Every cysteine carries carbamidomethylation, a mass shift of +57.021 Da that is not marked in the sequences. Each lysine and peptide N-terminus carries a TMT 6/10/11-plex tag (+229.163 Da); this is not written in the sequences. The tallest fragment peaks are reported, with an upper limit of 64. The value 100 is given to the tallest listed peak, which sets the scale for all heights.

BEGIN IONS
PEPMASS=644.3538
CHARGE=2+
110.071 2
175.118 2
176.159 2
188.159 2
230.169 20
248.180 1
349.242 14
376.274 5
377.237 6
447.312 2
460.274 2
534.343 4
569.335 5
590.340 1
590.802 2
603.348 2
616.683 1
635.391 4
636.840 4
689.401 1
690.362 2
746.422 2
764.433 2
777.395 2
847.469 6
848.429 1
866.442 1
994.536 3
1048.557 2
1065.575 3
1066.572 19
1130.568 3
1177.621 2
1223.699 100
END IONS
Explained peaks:
m/z 376.274: y1
m/z 447.312: y2
m/z 534.343: y3
m/z 635.391: y4
m/z 764.433: y5
m/z 377.237: b1
m/z 746.422: y5-H2O
m/z 847.469: y6-CH4SO
m/z 460.274: b2-CH4SO
m/z 690.362: b4-CH4SO
m/z 777.395: b5-CH4SO
m/z 848.429: b6-CH4SO
m/z 349.242: a1
m/z 230.169: cleaved tag
Candidate: FM[Oxidation]ETSAK
Probability correct: 0.99
Other possibilities: -
PTMs: oxidation on M2
Precursor mass error: -1.2 ppm
Intensity explained: 31%
Bond coverage: 6 of 6
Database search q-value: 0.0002
Precursor neutral mass: 1286.693 Da

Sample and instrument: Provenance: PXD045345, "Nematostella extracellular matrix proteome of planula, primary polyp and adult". The sample originates from Nematostella vectensis. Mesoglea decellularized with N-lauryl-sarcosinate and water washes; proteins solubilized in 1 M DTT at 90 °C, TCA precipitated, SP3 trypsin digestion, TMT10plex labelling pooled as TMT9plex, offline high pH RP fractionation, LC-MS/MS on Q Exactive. Experimental condition: material: decellularized mesoglea (extracellular matrix). The enzyme used for digestion was trypsin. Spectra were acquired on Q Exactive.